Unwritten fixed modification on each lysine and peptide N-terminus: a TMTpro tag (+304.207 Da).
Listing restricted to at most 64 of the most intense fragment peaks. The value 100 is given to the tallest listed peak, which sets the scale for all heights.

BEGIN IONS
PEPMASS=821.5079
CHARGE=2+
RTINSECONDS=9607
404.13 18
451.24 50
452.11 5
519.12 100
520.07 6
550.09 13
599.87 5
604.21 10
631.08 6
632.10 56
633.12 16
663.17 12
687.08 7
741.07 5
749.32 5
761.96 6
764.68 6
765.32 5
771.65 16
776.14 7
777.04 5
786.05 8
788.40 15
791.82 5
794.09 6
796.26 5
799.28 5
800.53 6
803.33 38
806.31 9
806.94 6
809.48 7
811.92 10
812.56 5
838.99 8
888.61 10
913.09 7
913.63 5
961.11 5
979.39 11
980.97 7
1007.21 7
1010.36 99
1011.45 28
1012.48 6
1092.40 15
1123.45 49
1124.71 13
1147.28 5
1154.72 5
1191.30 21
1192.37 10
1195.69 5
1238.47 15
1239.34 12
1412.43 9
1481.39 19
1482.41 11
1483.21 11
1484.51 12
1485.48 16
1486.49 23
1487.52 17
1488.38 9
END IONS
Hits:
1. VDIPSYLVK: 0.99
Mods: only the fixed ones | Formula: C65[13C]14H130N12[15N]4O20 | Monoisotopic mass: 1640.9998 Da | Precursor error: +0.9 ppm | Share of listed intensity explained: 57% | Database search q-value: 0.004 | Order not shown by the fragments: P4-Y6
What each peak is:
m/z 519.12: b2
m/z 1010.36: y6
m/z 632.10: b3
m/z 451.24: y1
m/z 1123.45: y7
m/z 1011.45: y6 M+1
m/z 1191.30: b8
m/z 404.13: b1
m/z 633.12: b3 M+1
m/z 1092.40: b7
m/z 1238.47: y8
m/z 550.09: y2
m/z 663.17: y3
m/z 1239.34: y8 M+1
m/z 979.39: b6
m/z 604.21: a3
m/z 1192.37: b8 M+1
m/z 520.07: b2 M+1
m/z 452.11: y1 M+1

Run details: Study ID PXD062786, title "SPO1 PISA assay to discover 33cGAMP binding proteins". The sample was prepared from Bacillus phage SPO1. Peptides were produced with trypsin as the protease. For these measurements the instrument was Orbitrap Eclipse and fragmentation was done by CID. MS2 resolution: low (0.5 m/z tolerance).